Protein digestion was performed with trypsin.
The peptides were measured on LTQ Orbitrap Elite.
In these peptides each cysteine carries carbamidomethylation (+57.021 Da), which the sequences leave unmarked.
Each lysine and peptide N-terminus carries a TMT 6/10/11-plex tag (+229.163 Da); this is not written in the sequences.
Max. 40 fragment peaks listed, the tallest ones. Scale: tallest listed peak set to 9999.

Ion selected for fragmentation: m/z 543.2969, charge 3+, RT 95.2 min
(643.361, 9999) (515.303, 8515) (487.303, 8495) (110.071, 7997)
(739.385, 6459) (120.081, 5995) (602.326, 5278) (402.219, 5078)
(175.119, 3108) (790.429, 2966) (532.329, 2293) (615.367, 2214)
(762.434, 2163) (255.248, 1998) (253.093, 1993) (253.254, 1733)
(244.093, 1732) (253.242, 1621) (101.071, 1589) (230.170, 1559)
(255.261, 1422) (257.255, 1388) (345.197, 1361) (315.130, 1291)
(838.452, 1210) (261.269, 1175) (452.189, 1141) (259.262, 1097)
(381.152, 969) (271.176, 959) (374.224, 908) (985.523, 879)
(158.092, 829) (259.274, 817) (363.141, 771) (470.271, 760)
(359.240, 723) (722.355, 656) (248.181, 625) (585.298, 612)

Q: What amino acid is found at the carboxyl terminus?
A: Arginine, symbol R.

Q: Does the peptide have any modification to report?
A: None to report.

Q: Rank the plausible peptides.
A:
#1 DGIQFVHDQALR	99%

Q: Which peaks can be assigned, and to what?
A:
101.071	imm(Q)
110.071	imm(H)
120.081	imm(F)
158.092	y1-NH3
175.119	y1
230.170	cleaved tag
244.093	DQ internal
253.093	HD internal
271.176	y2-NH3
315.130	DQA internal
345.197	b1
359.240	y3
374.224	a2
381.152	HDQ internal
402.219	b2
452.189	HDQA internal
470.271	y4-NH3
487.303	y4
515.303	b3
585.298	y5-NH3
602.326	y5
615.367	a4
643.361	b4
722.355	y6-NH3
739.385	y6
762.434	a5
790.429	b5
838.452	y7
985.523	y8